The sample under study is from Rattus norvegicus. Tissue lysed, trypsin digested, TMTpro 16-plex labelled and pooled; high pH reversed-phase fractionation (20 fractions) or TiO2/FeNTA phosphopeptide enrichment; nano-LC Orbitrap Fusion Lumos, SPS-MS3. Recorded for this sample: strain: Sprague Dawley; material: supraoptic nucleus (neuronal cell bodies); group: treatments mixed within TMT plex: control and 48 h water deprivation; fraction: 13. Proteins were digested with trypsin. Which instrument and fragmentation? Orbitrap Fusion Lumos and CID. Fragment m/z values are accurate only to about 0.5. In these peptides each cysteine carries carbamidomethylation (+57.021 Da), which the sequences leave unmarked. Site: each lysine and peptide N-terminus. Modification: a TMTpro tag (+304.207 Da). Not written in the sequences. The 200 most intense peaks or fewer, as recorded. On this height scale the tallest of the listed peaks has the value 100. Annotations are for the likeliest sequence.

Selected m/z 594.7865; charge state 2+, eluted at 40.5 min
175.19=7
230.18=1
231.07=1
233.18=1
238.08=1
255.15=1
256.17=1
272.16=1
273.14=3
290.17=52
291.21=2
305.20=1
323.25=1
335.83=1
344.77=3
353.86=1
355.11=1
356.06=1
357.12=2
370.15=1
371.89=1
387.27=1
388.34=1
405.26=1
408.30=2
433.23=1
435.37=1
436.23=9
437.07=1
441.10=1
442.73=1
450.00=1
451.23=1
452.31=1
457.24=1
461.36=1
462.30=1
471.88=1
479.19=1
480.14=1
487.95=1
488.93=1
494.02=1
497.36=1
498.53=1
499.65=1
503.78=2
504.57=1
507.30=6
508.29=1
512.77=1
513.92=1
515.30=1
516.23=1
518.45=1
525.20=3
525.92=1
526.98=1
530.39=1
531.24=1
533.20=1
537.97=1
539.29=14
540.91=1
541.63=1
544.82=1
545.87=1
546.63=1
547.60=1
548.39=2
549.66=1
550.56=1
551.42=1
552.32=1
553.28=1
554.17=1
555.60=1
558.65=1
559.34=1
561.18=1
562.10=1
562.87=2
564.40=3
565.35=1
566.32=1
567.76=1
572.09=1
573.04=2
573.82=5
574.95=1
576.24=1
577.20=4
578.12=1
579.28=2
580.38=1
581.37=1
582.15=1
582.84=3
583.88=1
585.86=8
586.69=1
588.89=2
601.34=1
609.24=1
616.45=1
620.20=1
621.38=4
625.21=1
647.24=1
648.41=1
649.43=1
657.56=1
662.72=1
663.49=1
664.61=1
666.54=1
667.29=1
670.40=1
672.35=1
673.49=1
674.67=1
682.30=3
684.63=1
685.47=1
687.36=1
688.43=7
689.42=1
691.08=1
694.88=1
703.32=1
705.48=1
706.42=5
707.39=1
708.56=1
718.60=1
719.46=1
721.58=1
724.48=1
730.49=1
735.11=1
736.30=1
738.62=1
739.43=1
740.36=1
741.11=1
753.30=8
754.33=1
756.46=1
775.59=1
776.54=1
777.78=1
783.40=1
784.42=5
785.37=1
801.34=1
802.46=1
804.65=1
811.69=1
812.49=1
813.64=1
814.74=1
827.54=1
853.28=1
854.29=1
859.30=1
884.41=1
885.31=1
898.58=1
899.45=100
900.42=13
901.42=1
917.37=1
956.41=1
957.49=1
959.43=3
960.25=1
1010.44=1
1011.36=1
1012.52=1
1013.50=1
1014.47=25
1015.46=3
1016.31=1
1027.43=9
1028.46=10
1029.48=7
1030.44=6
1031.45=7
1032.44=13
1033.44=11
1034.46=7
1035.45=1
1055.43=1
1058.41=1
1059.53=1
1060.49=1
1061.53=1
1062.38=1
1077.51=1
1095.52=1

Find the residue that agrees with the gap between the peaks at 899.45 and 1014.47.
The interval measures 115.02 and matches aspartate (D), residue mass 115.03.

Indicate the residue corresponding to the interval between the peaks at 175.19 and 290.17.
A gap of 114.98 fits aspartate (D), residue mass 115.03.

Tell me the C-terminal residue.
That is arginine (R).

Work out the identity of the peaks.
175.19: y1
290.17: y2
682.30: y6
753.30: y7
436.23: b1
507.30: b2
564.40: b3
621.38: b4
784.42: b5
899.45: b6
1014.47: b7
273.14: y2-NH3
585.86: parent-H2O^2+
437.07: b1 iso1
508.29: b2 iso1
565.35: b3 iso1
754.33: y7 iso1
785.37: b5 iso1
900.42: b6 iso1
1015.46: b7 iso1

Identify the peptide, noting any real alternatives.
MAGGYDDR
Estimated confidence: almost certain

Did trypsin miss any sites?
Missed cleavages: none.

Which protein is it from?
Alpha-1,3/1,6-mannosyltransferase ALG2 (Alg2, A6KJG8), residues 266 to 273.

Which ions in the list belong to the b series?
b1, b2, b3, b4, b5, b6 and b7.

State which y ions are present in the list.
y1, y2, y6 and y7.